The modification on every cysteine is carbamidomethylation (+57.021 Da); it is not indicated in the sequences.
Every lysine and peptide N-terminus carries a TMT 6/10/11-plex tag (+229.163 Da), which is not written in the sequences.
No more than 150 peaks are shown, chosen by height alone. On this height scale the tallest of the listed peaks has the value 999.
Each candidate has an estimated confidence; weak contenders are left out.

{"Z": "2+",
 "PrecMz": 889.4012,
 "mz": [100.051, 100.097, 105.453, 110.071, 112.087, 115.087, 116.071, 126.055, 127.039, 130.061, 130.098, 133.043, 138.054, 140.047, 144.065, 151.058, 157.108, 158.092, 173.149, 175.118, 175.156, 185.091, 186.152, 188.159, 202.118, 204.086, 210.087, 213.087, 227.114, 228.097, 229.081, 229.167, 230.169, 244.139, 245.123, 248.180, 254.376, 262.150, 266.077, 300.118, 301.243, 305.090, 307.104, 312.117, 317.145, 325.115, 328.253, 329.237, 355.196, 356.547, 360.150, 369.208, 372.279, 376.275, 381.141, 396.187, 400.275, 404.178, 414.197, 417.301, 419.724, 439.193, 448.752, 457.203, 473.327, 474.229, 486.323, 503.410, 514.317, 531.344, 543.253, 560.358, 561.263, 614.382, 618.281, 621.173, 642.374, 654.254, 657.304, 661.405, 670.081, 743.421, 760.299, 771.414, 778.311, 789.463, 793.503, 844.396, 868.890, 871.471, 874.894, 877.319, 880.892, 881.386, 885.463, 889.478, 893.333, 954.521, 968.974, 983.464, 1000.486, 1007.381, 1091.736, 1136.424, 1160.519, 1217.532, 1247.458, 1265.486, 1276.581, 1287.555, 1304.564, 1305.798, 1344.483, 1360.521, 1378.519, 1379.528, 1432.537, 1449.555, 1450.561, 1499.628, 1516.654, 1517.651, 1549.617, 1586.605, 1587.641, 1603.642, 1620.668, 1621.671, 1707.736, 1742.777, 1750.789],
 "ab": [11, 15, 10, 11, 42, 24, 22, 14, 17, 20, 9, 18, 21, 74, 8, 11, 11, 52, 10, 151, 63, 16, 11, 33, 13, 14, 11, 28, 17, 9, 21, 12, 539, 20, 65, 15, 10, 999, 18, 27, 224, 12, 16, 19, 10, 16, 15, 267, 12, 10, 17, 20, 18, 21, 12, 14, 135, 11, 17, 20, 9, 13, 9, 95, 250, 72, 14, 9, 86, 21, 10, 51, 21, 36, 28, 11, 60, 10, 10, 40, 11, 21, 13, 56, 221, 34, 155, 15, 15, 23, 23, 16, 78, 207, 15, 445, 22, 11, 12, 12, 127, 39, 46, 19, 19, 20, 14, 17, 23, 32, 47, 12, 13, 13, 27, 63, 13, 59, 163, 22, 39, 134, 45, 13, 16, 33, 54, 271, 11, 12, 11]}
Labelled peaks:
- y1+ +R, 175.118
- y2+ +S, 262.150
- y4+ +PD, 474.229
- y5+ +S, 561.263
- y6+ +G, 618.281
- y7+ +C, 778.311
- y8+ +D, 893.333
- y9+ +N, 1007.381
- y10+ +E, 1136.424
- y12+ +NQ, 1378.519
- y13+ +A, 1449.555
- b1+ +V, 329.237
- b2+ +A, 400.275
- b3+ +N, 514.317
- b4+ +Q, 642.374
- b5+ +E, 771.414
- b6+ +N, 885.463
- b7+ +D, 1000.486
- b8+ +C, 1160.519
- b9+ +G, 1217.532
- b10+ +S, 1304.564
- b12+ +PD, 1516.654
- y1-H2O+, 157.108
- y1-NH3+, 158.092
- y2-H2O+, 244.139
- y2-NH3+, 245.123
- y3-NH3+, 360.150
- y4-NH3+, 457.203
- y5-H2O+, 543.253
- y7-H2O+, 760.299
- y11-NH3+, 1247.458
- y12-H2O+, 1360.521
- y13-NH3+, 1432.537
- b7-NH3+, 983.464
- b12-NH3+, 1499.628
- a1+, 301.243
- a2+, 372.279
- a3+, 486.323
- a4+, 614.382
- a5+, 743.421
- a10+, 1276.581
- prec-NH3++, 880.892
- internal SP, 185.091
- internal PD, 213.087
- internal SPD, 300.118
- internal CGS, 305.090
- R-NH3 immonium, 112.087
- C(cam) immonium, 133.043
- intact tag, 230.169
ID: VANQENDCGSPDSR (confidence 99%)
Mods: only the fixed ones
Chemical formula: C66[13C]4H113N22[15N]O29S
Error: -1.2 ppm
Explained intensity: 56%
From protein: Fibrinogen C-terminal domain-containing protein (NEMVEDRAFT_v1g248548, A7T1U4)
Organism: Nematostella vectensis
Peptide ends: one end was not made by the enzyme
Stretches of unproven order: P11-D12

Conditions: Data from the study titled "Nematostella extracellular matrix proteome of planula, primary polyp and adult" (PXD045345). The sample under study is from Nematostella vectensis. The sample: material: decellularized mesoglea (extracellular matrix). The protease here was trypsin. The data come from Q Exactive.